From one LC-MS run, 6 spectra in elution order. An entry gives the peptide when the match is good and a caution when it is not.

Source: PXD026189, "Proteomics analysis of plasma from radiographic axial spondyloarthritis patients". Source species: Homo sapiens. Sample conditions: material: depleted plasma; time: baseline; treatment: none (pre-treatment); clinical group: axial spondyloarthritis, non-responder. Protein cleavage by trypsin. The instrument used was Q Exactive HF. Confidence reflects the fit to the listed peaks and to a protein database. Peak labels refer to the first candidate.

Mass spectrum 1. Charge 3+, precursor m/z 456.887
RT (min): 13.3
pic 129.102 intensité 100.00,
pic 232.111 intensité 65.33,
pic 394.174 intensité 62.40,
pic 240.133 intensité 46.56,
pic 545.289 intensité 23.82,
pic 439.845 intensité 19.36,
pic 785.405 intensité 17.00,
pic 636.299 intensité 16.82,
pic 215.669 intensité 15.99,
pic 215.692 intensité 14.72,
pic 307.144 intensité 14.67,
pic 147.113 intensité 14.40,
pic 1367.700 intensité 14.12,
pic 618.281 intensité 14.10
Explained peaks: y1-H2O (129.102), y1 (147.113), y2 (307.144), y3 (394.174), b5 (618.281)
Leading candidate: MHTFTRVTSC[Carbamidomethyl]K at M+1 - 0.65

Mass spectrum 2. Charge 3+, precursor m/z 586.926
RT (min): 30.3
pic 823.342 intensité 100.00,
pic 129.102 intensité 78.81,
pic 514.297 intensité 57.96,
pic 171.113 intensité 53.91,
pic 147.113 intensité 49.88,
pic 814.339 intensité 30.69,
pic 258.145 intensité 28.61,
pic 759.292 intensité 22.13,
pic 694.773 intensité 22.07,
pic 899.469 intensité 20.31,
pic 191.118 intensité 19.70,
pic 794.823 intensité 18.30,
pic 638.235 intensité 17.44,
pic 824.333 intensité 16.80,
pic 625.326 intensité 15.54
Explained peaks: y1-H2O (129.102), y1 (147.113), b2 (171.113), b3 (258.145), y13 2+ (694.773), y16-H2O 2+ (814.339), y16 2+ (823.342)
Leading candidate: LGSLGAAC[Carbamidomethyl]EQTQTEGAK, carrying a calcium ion in place of two protons (+37.947 Da) at an undetermined site - 0.40

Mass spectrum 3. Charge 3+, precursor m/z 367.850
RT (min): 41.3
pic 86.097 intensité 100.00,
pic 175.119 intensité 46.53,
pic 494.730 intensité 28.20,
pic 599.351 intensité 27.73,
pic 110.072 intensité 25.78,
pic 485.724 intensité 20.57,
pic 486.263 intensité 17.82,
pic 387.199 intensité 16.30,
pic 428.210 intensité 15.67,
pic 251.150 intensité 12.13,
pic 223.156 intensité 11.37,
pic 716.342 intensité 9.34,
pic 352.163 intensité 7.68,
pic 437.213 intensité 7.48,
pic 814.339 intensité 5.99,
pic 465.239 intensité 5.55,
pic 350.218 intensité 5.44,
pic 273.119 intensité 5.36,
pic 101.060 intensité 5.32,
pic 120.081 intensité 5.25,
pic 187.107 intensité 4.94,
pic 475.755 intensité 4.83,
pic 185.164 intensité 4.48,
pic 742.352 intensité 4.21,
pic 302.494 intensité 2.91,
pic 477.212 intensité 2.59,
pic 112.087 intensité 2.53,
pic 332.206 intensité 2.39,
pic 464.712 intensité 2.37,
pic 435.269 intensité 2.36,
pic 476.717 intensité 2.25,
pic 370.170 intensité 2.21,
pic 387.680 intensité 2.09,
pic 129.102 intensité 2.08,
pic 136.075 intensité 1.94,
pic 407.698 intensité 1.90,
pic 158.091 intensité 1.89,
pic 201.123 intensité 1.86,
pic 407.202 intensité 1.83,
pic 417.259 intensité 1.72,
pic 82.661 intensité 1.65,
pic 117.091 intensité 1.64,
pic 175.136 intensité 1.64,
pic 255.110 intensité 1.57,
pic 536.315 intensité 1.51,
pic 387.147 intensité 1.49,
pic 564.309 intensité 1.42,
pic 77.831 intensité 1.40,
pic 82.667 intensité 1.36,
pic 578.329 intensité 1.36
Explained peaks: imm L/I (86.097), imm H (110.072), imm R-NH3 (112.087), y1-NH3 (158.091), y1 (175.119), a2 (201.123), int. HL-CO (223.156), int. HL (251.150), int. VHL (350.218), int. DVH (352.163), y6 2+ (387.680), y7-H2O 2+ (428.210), y7 2+ (437.213), b4 (465.239), y8-H2O 2+ (485.724), y8 2+ (494.730), b5 (578.329)
Leading candidate: IDVHLVPDR + a calcium ion in place of two protons (+37.947 Da) (site open) - 0.90

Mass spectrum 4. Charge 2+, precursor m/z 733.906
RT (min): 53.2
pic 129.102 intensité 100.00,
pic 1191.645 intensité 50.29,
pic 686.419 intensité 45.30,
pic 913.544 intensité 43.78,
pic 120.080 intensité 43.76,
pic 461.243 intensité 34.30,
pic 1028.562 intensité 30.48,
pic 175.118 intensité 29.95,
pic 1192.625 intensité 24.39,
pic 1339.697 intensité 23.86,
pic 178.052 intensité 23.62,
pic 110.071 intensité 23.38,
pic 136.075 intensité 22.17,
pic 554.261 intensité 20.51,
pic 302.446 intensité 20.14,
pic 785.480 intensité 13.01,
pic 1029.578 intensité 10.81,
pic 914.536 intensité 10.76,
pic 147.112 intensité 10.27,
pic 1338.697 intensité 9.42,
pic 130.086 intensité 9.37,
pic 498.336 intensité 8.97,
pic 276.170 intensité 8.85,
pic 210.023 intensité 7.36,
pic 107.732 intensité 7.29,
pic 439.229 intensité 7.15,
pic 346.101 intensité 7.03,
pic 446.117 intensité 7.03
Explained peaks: imm F (120.080), imm Y (136.075), y1 (175.118), b2 (276.170), b3 (439.229), y4 (498.336), b4 (554.261), y6 (686.419), y7 (785.480), y8 (913.544), y9 (1028.562), y10 (1191.645), y11 (1338.697)
Leading candidate: KFYN[Deamidated]QVSTPLLR - 0.95
PTMs: deamidation on N4 | Intensity explained: 51%

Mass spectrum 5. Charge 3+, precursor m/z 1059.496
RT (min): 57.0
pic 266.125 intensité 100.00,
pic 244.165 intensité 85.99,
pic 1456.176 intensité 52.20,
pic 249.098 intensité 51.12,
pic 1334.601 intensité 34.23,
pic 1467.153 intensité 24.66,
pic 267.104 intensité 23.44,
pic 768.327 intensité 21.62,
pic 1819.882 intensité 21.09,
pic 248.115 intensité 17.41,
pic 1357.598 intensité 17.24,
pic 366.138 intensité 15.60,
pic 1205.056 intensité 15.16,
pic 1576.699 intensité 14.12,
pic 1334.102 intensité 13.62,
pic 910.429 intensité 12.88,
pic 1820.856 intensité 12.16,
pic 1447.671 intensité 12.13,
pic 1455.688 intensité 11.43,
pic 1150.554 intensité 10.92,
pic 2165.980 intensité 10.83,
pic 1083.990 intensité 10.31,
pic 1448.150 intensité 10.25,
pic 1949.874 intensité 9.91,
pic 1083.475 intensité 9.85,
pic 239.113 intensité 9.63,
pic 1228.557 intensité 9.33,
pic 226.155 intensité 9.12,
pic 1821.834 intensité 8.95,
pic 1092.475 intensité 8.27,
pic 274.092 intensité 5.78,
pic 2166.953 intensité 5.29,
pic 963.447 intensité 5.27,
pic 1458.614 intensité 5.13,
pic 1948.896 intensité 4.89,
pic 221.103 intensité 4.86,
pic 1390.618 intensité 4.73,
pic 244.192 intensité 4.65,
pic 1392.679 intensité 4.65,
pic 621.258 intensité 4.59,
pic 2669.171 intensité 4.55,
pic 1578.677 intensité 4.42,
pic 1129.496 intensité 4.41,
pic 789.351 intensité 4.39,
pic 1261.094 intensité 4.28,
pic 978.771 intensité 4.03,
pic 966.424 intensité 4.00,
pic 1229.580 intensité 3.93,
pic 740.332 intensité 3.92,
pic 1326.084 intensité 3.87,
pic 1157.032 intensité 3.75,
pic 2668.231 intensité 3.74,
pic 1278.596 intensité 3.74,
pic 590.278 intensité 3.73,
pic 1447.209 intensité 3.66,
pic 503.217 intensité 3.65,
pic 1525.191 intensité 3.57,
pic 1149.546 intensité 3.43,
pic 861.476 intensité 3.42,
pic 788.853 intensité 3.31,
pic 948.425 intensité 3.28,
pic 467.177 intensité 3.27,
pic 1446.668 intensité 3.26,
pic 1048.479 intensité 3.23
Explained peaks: y2-H2O (226.155), y2 (244.165), b2-H2O (248.115), b2-NH3 (249.098), b2 (266.125), int. PTYVE (590.278), b5 (621.258), a6 (740.332), b6 (768.327), y7 (861.476), y15 2+ (910.429), b8-H2O (948.425), b8 (966.424), b9 (1129.496), y9 (1150.554), y20 2+ (1205.056), b10 (1228.557), y21 2+ (1278.596), y22-H2O 2+ (1334.102), y22-NH3 2+ (1334.601), b11 (1357.598), y11 (1392.679), y24-NH3 2+ (1447.671), y24 2+ (1456.176), b24-NH3 2+ (1458.614), b24 2+ (1467.153), y15 (1819.882), y16 (1948.896), y22-NH3 (2668.231)
Leading candidate: HQPQ[Deamidated]EFPTYVEPTNDEIC[Carbamidomethyl]EAFRKDPK - 0.85
PTMs: deamidation on Q4 and carbamidomethylation on C18 | Intensity explained: 69%

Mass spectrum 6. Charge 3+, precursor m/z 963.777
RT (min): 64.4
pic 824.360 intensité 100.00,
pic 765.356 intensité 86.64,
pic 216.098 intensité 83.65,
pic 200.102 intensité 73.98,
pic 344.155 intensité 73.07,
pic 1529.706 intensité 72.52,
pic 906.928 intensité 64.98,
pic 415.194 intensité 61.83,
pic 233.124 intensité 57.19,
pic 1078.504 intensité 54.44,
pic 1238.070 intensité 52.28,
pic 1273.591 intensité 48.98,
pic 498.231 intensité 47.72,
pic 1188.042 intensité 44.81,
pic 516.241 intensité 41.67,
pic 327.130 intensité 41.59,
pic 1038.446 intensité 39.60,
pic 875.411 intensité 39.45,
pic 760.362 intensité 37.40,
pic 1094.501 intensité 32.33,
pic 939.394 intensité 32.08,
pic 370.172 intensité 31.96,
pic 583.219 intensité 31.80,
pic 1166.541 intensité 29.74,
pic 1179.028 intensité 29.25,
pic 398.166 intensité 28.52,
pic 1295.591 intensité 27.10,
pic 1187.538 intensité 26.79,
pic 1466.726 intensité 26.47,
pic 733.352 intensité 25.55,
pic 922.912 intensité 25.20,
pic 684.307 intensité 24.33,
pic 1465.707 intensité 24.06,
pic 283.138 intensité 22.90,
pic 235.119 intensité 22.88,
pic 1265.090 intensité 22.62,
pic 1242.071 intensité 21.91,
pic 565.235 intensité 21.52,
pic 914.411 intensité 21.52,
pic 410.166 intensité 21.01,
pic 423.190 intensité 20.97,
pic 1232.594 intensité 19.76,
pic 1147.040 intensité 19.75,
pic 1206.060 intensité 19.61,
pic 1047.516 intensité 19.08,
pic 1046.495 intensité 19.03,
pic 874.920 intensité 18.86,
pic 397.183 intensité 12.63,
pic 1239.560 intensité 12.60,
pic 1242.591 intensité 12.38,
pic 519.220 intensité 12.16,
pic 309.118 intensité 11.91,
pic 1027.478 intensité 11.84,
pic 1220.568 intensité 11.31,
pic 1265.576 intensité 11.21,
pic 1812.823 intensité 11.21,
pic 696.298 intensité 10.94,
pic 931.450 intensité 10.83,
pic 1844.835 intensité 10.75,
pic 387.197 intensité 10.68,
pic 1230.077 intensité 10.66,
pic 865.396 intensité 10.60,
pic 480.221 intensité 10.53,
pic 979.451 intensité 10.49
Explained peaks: int. AQ (200.102), b3 (216.098), int. PH (235.119), b4-NH3 (327.130), b4 (344.155), a5 (387.197), b5-H2O (397.183), b5-NH3 (398.166), b5 (415.194), y3 (423.190), b6-H2O (498.231), b6 (516.241), y4-CH4SO (519.220), y4 (583.219), b7-H2O (684.307), y5 (696.298), y13-CH4SO 2+ (733.352), y7-CH4SO (760.362), y13 2+ (765.356), y7 (824.360), y14-H2O 2+ (865.396), b9-H2O (914.411), y15 2+ (922.912), y8 (939.394), y16 2+ (979.451), b10-H2O (1027.478), y9 (1038.446), y18 2+ (1094.501), y10 (1166.541), y19-NH3 2+ (1179.028), y19 2+ (1187.538), y19 2+ isotope (1188.042), y20-CH4SO 2+ (1206.060), y20 2+ (1238.070), y21-NH3 2+ (1265.090), y21 2+ (1273.591), y11 (1295.591), y13-CH4SO (1465.707), y13 (1529.706), y15 (1844.835)
Leading candidate: SGAQATWTELPW[Dioxidation]PHEKVDGALC[Carbamidomethyl]M[Oxidation]EK - 0.85
PTMs: dioxidation on W12, carbamidomethylation on C22 and oxidation on M23 | Intensity explained: 72%